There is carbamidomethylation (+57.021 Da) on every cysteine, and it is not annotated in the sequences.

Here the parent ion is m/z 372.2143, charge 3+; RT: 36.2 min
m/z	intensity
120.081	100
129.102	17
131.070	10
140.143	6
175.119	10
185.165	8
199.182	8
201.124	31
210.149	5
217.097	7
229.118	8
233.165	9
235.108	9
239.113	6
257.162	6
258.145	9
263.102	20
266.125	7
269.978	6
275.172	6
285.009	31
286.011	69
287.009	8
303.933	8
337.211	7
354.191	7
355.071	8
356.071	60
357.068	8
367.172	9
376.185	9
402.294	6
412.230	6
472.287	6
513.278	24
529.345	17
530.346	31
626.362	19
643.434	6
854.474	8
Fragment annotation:
* 275.172 = y2+
* 412.230 = y3+
* 513.278 = y4+
* 626.362 = y5+
* 854.474 = y7+
* 376.185 = b3+
* 129.102 = y1-H2O+
* 257.162 = y2-H2O+
* 258.145 = y2-NH3+
* 233.165 = a2+
* 367.172 = int. THQ
* 120.081 = imm(F)
Ranking:
- IFDLITHQK: 99%
Elemental formula: C52H83N13O14 | Theoretical neutral mass: 1113.6182 Da | Precursor error: +2.5 ppm | Matched intensity: 35% | Cleavages seen: 6 of 8 | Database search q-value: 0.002 | Order not shown by the fragments: I1-F2, Q8-K9

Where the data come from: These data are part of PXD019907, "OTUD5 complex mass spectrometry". Biological source: Homo sapiens. The sample: strain: Hep3B; material: nuclear extract; genotype: stable Flag-OTUD5 overexpression; treatment: bait: Flag-OTUD5; medium: DMEM with 10% FBS; extract: anti-Flag M2 immunoprecipitation. Cleavage enzyme: trypsin. Instrument and fragmentation method: Q Exactive HF, HCD.